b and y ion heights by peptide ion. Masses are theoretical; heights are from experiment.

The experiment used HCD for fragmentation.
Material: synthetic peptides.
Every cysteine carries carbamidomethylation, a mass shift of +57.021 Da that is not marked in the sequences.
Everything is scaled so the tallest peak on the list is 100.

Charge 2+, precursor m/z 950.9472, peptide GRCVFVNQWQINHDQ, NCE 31
214.130	4	b2
262.103	7	y2
374.160	6	b3
399.162	85	y3
473.229	14	b4
513.205	80	y4
620.297	28	b5
626.289	35	y5
694.848	4	b11++
719.366	48	b6
754.348	18	y6
820.399	29	b13++
833.409	27	b7
877.913	100	b14++
940.427	23	y7
961.467	37	b8
1147.547	25	b9
1182.529	20	y9
1275.605	35	b10
1388.689	41	b11
1502.732	41	b12

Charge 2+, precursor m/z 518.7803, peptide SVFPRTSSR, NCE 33
175.119	80	y1
187.108	100	b2
334.176	9	b3
349.183	7	y3
352.196	50	y6++
425.730	45	y7++
450.231	25	y4
703.385	18	y6
850.453	15	y7
862.442	31	b8

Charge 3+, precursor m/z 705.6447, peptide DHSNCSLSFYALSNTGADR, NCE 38
175.119	63	y1
253.093	35	b2
340.125	13	b3
361.183	5	y3
418.204	22	y4
454.168	12	b4
519.252	17	y5
614.199	19	b5
633.295	35	y6
701.231	16	b6
720.327	100	y7
814.315	15	b7
833.411	51	y8
901.347	19	b8
904.448	47	y9
1048.415	18	b9
1067.512	21	y10

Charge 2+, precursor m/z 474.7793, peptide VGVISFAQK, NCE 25
147.113	5	y1
157.097	23	b2
256.166	49	b3
275.171	5	y2
290.658	1	y5++
346.208	7	y3
347.200	4	y6++
369.250	6	b4
396.734	11	y7++
425.245	1	y8++
456.282	1	b5
493.277	13	y4
580.309	92	y5
603.350	1	b6
674.387	1	b7
693.393	100	y6
792.461	24	y7
802.446	1	b8
849.483	68	y8

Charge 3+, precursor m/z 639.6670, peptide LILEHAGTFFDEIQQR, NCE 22
175.119	9	y1
216.122	3	y3++
227.175	39	b2
272.664	7	y4++
303.178	19	y2
337.185	4	y5++
340.259	3	b3
367.713	1	b7++
394.698	11	y6++
418.237	3	b8++
431.236	58	y3
468.233	27	y7++
491.771	11	b9++
541.767	7	y8++
544.320	37	y4
565.306	9	b10++
592.291	1	y9++
606.361	1	b5
622.819	26	b11++
673.363	32	y5
677.398	2	b6
687.340	31	b12++
724.849	4	y12++
734.420	3	b7
743.882	9	b13++
788.390	54	y6
807.912	5	b14++
835.467	13	b8
845.913	100	y14++
871.941	2	b15++
902.455	8	y15++
935.458	18	y7
982.536	24	b9
1082.526	2	y8
1129.604	6	b10
1240.596	1	y10
1244.631	4	b11
1373.674	7	b12
1486.758	1	b13